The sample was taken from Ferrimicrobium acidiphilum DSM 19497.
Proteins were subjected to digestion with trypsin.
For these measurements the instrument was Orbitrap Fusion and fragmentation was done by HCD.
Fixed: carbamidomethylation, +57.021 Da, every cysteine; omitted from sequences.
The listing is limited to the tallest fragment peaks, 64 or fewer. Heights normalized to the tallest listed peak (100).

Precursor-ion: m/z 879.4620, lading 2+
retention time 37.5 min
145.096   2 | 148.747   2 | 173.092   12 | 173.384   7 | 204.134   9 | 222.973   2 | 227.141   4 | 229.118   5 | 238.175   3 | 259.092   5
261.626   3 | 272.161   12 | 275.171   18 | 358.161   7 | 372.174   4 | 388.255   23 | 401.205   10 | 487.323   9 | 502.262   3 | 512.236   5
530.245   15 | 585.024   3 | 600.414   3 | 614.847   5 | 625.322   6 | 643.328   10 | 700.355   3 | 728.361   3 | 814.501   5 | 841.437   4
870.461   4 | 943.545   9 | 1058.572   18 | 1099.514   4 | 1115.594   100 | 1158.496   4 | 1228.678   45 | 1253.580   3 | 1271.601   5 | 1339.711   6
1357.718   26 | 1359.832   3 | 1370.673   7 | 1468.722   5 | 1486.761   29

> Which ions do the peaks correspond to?
204.13 [y2 +GK] | 275.17 [y3 +A] | 388.26 [y4 +I] | 487.32 [y5 +V] | 600.41 [y6 +L] | 814.50 [y8 +DV] | 943.55 [y9 +E] | 1058.57 [y10 +D] | 1115.59 [y11 +G] | 1228.68 [y12 +L] | 614.85 [y12(2+)] | 1357.72 [y13 +E] | 1486.76 [y14 +E] | 173.09 [b2 +TA] | 272.16 [b3 +V] | 401.21 [b4 +E] | 530.25 [b5 +E] | 643.33 [b6 +L] | 700.36 [b7 +G] | 1271.60 [b12] | 1370.67 [b13 +V] | 1339.71 [y13-18] | 512.24 [b5-18] | 625.32 [b6-18] | 1253.58 [b12-18] | 145.10 [a2] | 870.46 [precursor-18(2+)] | 229.12 [int(VE)] | 259.09 [int(EE)] | 358.16 [int(VEE)] | 372.17 [int(EEL)]

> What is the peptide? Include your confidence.
TAVEELGDEDVLVIAGK
Confidence in the match: 99%
Other candidates: none in contention

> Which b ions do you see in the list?
b2, b3, b4, b5, b6, b7, b12 and b13.

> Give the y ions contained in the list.
y2, y3, y4, y5, y6, y8, y9, y10, y11, y12, y13 and y14.

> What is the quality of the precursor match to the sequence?
The m/z calculates to 879.4620, so the error is 0.0 ppm.

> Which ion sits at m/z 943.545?
You are looking at y9 at m/z 943.545, which corresponds to the last 9 residues (EDVLVIAGK), charge 1+.